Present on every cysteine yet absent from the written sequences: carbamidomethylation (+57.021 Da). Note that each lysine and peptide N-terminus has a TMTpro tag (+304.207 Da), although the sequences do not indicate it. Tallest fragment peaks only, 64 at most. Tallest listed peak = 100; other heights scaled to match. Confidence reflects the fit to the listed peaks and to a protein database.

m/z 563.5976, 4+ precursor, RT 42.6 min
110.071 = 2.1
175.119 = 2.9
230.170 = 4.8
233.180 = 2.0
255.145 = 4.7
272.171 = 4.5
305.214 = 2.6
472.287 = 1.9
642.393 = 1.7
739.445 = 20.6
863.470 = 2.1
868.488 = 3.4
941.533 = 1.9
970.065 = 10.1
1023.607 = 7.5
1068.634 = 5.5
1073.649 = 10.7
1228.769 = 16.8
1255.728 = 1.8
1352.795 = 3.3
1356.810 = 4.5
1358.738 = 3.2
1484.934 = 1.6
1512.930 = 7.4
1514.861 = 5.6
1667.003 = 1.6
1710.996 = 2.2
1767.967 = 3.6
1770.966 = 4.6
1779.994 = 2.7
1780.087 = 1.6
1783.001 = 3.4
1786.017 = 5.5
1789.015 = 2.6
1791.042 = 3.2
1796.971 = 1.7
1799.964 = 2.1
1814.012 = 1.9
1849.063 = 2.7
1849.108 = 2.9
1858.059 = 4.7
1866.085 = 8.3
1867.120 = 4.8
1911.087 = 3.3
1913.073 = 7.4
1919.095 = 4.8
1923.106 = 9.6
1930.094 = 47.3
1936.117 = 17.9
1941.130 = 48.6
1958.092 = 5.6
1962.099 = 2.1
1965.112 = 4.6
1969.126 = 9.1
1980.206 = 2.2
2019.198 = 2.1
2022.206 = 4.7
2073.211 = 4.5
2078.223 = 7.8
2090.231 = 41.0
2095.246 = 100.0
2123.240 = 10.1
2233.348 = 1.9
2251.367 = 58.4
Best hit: KGNDGKPGLSLPR (90%)
Elemental formula: C81[13C]21H174N22[15N]6O27
Calculated monoisotopic mass: 2250.3630 Da
Explained intensity: 26%
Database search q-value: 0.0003
Protein's organism: Rattus norvegicus
Residues whose order the peaks leave open: G2-D4, G5-K6
Explained peaks: y1 175.119, y2-NH3 255.145, y2 272.171, whole tag 305.214, y4 472.287, y6 642.393, y7 739.445, b4 1023.607, y9 1228.769, a6 1484.934, b6 1512.930, y12 1514.861, b8 1667.003, b9 1780.087, b10-H2O 1849.108, b10 1867.120, b11 1980.206, prec 2251.367

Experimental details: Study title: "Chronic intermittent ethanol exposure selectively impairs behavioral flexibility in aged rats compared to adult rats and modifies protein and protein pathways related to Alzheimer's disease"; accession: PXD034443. Sample species: Rattus norvegicus. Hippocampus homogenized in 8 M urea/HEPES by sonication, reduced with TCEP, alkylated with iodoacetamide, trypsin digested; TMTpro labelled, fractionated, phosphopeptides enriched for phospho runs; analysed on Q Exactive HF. Conditions of this sample: material: hippocampus; time: young adult (8 weeks old at start); tmt mix: ethanol gavage and water gavage rats; fraction: 18. Proteolysis was carried out with trypsin. Instrument: Q Exactive HF.